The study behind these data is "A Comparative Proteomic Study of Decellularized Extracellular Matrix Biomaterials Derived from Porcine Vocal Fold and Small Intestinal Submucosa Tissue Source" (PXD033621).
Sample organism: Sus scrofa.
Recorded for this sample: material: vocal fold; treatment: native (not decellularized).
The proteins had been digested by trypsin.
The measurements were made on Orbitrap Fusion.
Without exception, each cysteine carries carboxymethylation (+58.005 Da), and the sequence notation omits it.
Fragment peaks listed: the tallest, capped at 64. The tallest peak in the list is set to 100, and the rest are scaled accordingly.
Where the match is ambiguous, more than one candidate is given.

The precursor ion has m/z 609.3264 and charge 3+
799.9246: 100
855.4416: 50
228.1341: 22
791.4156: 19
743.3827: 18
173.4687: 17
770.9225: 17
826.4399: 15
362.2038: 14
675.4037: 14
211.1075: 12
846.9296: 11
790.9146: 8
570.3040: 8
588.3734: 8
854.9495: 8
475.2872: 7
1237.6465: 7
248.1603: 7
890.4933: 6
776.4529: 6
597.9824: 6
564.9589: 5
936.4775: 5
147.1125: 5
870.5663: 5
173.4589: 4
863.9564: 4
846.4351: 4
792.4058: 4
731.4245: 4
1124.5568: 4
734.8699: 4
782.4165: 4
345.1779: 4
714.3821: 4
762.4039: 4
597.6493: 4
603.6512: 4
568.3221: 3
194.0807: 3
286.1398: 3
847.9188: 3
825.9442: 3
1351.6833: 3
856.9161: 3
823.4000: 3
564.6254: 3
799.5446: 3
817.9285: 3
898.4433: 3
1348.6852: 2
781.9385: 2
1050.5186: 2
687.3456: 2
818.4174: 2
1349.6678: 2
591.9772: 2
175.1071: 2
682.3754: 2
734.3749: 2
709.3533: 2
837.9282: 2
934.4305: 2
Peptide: none found